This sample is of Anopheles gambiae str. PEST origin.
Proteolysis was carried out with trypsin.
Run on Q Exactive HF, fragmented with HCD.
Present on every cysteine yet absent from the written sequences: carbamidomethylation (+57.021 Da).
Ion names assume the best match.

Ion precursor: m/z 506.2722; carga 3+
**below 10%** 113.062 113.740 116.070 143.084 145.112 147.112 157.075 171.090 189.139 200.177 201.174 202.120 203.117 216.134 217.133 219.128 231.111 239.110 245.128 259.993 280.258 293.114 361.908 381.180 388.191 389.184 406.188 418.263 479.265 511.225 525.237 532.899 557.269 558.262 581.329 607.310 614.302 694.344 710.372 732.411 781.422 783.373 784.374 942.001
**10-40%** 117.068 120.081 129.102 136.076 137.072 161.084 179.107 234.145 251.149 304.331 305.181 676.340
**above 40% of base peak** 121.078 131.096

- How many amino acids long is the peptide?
  13 amino acid residues.

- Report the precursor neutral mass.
  With 1.00728 as the proton mass, (m/z − 1.00728) × 3 = 1515.795 Da.

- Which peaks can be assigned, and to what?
  y1 147.112
y2 234.145
y3 305.181
y4 418.263
y5 581.329
y6 710.372
b2 251.149
b4 479.265
b5 607.310
b6 694.344
y1-H2O 129.102
y2-H2O 216.134
b6-H2O 676.340
imm Y 136.076

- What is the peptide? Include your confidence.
  LHIDQSLEYLASK
Probability correct: 99%

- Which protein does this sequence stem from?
  AGAP007041-PA (1270061, Q7QIS4), residues 59 to 71.

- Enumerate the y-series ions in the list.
  y1, y2, y3, y4, y5 and y6.

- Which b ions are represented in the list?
  b2, b4, b5 and b6.

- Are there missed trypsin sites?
  Missed cleavages: none.